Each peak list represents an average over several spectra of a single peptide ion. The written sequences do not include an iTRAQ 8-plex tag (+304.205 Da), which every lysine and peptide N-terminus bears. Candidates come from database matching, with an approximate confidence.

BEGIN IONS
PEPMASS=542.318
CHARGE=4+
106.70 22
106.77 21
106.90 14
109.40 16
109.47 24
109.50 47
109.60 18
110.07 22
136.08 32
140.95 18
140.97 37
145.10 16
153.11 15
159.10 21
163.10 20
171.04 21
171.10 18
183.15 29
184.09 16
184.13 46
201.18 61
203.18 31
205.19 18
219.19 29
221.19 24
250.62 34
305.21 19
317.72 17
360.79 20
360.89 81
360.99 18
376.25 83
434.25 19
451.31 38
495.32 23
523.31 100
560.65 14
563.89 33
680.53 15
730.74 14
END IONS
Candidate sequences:
- AFPIETAVSNARPGK 60%
Interpreted peaks: y1 451.31, b1 376.25, b2 523.31, a2 495.32, whole tag 305.21

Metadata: The sample is from Arabidopsis thaliana. The experiment used HCD for fragmentation.